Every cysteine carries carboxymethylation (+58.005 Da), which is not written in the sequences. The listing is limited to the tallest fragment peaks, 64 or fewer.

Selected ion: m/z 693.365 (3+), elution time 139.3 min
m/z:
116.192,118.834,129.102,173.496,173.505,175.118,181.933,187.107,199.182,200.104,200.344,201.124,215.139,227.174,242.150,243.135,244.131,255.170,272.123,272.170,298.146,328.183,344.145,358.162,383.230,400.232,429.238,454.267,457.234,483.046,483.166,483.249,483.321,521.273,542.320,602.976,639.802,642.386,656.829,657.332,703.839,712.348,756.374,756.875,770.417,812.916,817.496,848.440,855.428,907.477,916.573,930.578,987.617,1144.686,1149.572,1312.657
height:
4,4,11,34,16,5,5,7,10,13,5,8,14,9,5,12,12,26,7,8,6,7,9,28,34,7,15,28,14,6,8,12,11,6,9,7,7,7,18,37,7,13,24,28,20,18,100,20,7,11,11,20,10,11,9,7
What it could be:
  [Formyl]-LLQALAQYQNHLQEQPR, probability 0.85
  another sequence or form, probability 0.15
Cleavages seen: 12 of 16
Species: Homo sapiens
Precursor neutral mass: 2077.073 Da
Order not shown by the fragments: L1-L2, A6-Q7, Q9-N10, Q13-E14
Assigned peaks:
175.118,y1
227.174,a2
255.170,b2
272.170,y2
383.230,b3
400.232,y3
454.267,b4
656.829,y10++
657.332,y5
712.348,y11-NH3++
756.374,y12++
756.875,y12++ M+1
770.417,y6
812.916,y13++
848.440,y14++
907.477,y7
1149.572,y9
1312.657,y10

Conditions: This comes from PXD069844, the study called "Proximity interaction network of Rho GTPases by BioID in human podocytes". The sample was obtained from Homo sapiens. Protease used: trypsin. The mass spectrometer was Orbitrap Fusion.